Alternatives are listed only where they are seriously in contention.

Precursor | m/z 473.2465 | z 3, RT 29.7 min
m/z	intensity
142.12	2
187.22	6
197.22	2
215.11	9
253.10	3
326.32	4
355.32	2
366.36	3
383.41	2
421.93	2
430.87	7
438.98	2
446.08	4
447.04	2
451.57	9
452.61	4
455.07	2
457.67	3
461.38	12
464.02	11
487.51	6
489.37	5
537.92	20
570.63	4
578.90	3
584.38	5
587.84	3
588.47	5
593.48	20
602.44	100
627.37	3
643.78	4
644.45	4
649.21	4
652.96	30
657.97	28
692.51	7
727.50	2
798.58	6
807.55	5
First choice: LTETLEM[Oxidation]PKPDK - 0.99
PTMs: oxidation on M7
Molecular formula: C61H104N14O22S
Calculated monoisotopic mass: 1416.7170 Da
Share of listed intensity explained: 58%
Cleavages seen: 7 of 11
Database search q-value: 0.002
Source protein: FeS assembly protein SufD (sufD, A0A0H3KFA1)
Position in protein: 36-47
Measured neutral mass: 1416.718 Da
Residues whose order the peaks leave open: T4-L5, P8-P10, D11-K12
Peaks accounted for:
187.22 a_2
197.22 b_2-H2O
215.11 b_2
366.36 y_6 2+
430.87 y_7 2+
537.92 y_9 2+
578.90 b_10 2+
584.38 y_5
593.48 y_10-H2O 2+
602.44 y_10 2+
652.96 y_11 2+

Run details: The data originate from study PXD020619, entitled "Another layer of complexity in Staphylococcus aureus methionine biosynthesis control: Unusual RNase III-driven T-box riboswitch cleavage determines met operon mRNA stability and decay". Sample organism: Staphylococcus aureus subsp. aureus str. Newman. Experimental condition: strain: Newman; material: cells; medium: chemically defined medium without methionine; treatment: methionine addition after methionine deprivation; dose: 10 mM methionine; time: 60 min after methionine addition; method: Orbitrap Elite, label-free. Enzyme: trypsin. Fragmented by CID. The fragment scans are low resolution (about ±0.5 m/z).